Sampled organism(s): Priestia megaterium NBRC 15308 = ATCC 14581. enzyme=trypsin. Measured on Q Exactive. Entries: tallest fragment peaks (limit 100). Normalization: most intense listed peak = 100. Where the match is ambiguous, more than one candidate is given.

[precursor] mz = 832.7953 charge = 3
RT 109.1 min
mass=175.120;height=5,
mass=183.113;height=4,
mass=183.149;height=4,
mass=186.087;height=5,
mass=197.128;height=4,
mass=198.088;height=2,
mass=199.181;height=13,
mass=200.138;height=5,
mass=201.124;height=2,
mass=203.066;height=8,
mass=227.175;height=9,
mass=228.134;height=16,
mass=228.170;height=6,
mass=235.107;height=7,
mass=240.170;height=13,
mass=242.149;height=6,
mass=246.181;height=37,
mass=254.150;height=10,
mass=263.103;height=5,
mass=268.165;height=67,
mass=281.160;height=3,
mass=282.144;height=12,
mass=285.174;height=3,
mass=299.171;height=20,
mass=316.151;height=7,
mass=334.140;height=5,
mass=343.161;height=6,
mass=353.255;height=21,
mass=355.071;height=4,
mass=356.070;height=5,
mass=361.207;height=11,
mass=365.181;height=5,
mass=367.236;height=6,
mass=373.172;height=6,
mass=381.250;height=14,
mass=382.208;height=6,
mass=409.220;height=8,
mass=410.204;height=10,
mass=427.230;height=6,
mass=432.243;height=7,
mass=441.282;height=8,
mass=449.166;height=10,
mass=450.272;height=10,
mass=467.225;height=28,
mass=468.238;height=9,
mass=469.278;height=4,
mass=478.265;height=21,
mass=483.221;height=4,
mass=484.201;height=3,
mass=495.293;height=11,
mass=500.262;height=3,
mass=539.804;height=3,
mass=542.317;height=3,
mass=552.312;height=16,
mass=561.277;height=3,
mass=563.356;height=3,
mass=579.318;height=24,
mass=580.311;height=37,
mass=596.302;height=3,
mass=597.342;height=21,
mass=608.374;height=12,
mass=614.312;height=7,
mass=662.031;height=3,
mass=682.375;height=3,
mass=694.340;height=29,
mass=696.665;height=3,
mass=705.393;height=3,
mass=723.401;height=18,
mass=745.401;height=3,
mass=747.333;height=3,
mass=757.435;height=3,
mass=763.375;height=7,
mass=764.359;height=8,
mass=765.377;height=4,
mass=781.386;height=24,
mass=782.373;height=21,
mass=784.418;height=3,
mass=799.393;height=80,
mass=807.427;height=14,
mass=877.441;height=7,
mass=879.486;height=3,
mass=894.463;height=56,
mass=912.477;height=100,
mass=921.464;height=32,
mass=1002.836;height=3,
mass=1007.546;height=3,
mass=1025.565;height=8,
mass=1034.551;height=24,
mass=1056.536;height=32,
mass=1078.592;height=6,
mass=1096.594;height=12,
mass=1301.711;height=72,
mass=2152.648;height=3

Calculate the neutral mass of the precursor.
The neutral mass is 2495.364 Da, from (m/z − 1.00728) × 3.

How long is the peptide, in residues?
24 residues in total.

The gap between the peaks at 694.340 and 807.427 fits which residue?
Difference 113.087, in line with leucine or isoleucine (L/I) (residue mass 113.084).

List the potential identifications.
QGIQGISDLIAVPGLINLDFADVK (0.99)

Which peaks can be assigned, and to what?
IS-H2O internal (183.113), b2 (186.087), VP internal (197.128), LI-CO internal (199.181), IN-CO internal (200.138), IS internal (201.124), SD internal (203.066), LI internal (227.175), IN internal (228.134), y2-H2O (228.170), DF-CO internal (235.107), IQ internal (242.149), y2 (246.181), VPG internal (254.150), DF internal (263.103), AVP internal (268.165), b3-H2O (281.160), b3-NH3 (282.144), b3 (299.171), ISD internal (316.151), DFA internal (334.140), NLD internal (343.161), y3 (361.207), VPGL internal (367.236), GISD internal (373.172), IAVP internal (381.250), b4-H2O (409.220), b4-NH3 (410.204), b4 (427.230), y4 (432.243), DFAD internal (449.166), b5-NH3 (467.225), PGLIN internal (495.293), y5 (579.318), b6-NH3 (580.311), b6 (597.342), PGLINL internal (608.374), y6 (694.340), b8-H2O (781.386), b8-NH3 (782.373), b8 (799.393), y7 (807.427), b9-H2O (894.463), b9 (912.477), y8 (921.464), b10-H2O (1007.546), b10 (1025.565), y9 (1034.551), b11-H2O (1078.592), b11 (1096.594), y12 (1301.711)

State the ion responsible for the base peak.
You are looking at b9 at m/z 912.477, which corresponds to the first 9 residues (QGIQGISDL), charge 1+.